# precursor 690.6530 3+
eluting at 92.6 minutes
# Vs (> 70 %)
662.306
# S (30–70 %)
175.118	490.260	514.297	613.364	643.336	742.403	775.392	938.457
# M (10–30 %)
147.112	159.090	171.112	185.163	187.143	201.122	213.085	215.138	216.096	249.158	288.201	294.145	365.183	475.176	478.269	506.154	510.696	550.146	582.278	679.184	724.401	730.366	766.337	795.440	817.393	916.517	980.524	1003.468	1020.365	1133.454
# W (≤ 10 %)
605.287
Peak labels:
175.118 y1 +R
288.201 y2 +L
643.336 y5 +PEE
730.366 y6 +S
817.393 y7 +S
1003.468 y9 +GE
213.085 b2-H2O
766.337 b7-H2O
159.090 imm W
Sequence: ETEHISSPWGESSPEELR
Conf.: 90%
Mods: none
Calculated monoisotopic mass: 2068.9338 Da
Intensity explained: 21%
Cleavages seen: 6 of 17
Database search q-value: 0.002
Source protein: GATOR2 complex protein WDR59 (Wdr59, Q8C0M0)
Location: 828-845
Organism: Mus musculus
Stretches of unproven order: E1-W9, G10-E11, P14-E16

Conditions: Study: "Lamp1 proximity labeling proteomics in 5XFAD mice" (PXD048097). The origin of the sample is Mus musculus. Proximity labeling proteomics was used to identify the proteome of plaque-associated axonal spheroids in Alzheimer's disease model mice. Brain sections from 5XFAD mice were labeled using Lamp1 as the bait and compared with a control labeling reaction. Conditions of this sample: treatment: proximity labeling with Lamp1 bait. The digest was prepared with trypsin. For these measurements the instrument was Q Exactive and fragmentation was done by HCD.